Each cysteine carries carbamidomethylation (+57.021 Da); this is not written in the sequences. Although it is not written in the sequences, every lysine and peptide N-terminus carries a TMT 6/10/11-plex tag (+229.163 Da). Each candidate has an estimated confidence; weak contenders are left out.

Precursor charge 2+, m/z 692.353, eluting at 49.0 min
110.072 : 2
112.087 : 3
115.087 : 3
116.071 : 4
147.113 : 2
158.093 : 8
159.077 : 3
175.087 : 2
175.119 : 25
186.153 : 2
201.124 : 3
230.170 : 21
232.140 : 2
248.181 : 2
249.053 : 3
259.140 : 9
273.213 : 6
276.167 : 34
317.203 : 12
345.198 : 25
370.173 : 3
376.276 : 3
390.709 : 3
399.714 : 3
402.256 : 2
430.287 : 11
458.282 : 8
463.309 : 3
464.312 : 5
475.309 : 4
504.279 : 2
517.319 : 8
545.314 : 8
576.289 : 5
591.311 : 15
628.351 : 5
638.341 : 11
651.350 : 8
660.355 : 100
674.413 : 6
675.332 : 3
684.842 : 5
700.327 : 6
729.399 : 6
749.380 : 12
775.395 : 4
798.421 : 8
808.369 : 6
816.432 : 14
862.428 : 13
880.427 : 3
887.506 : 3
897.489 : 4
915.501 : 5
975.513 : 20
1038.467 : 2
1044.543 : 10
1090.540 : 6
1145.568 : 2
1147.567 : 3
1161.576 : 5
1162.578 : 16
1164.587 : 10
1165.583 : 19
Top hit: DISM(+15.99)TSVETR
Confidence: almost certain
Intensity explained: 66%
Bonds covered: 7 of 9
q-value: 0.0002
Organism: Drosophila melanogaster
Order not fixed by the main ion series: M4-T5, V7-E8
Annotated peaks:
immonium R-NH3	112.087
y(1)-NH3	158.093
y(1)	175.119
cleaved tag	230.170
y(2)-NH3	259.140
y(2)	276.167
a(1)	317.203
b(1)	345.198
a(2)	430.287
b(2)	458.282
y(4)	504.279
a(3)	517.319
b(3)	545.314
y(5)	591.311
b(4)-CH4SO	628.351
p-CH4SO^2	660.355
y(6)-NH3	675.332
b(5)-CH4SO	729.399
y(7)-CH4SO	775.395
b(6)-CH4SO	816.432
y(8)-CH4SO	862.428
b(6)	880.427
b(7)-CH4SO	915.501
y(9)-CH4SO	975.513
b(8)-CH4SO	1044.543
b(8)-H2O	1090.540

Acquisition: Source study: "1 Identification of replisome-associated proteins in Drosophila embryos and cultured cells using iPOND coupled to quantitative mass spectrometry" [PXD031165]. Derived from Drosophila melanogaster. Experimental condition: extract: iPOND streptavidin pull-down of EdU-labelled nascent chromatin; multiplexed conditions: EdU pulse and thymidine chase replicates. Protease used: trypsin. Fragmentation: HCD.